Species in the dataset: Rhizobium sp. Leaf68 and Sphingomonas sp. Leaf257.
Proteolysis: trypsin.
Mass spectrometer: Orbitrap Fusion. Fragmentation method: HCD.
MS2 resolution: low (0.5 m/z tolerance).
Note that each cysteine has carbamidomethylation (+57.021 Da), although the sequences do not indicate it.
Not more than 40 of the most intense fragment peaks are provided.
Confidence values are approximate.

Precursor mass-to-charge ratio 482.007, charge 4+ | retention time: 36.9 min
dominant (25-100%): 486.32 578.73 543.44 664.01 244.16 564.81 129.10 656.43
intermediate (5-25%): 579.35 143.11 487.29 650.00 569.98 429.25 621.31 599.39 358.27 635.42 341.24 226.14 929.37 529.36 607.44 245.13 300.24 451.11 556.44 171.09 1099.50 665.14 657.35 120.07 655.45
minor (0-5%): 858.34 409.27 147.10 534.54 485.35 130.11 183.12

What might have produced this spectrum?
KVDEAEGRAEALGLGANPK
ID confidence: 0.99
Not ruled out: nothing close

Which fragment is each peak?
| m/z | ion |
|---|---|
| 486.32 | y5 |
| 578.73 | b11^2 |
| 543.44 | b10^2 |
| 664.01 | b13^2 |
| 244.16 | y2 |
| 129.10 | y1-H2O |
| 656.43 | y7 |
| 487.29 | y5+i |
| 569.98 | b11-H2O^2 |
| 429.25 | y4 |
| 599.39 | y6 |
| 358.27 | y3 |
| 635.42 | b12^2 |
| 341.24 | y3-NH3 |
| 226.14 | y2-H2O |
| 300.24 | y6^2 |
| 657.35 | y7+i |
| 147.10 | y1 |
| 534.54 | b10-H2O^2 |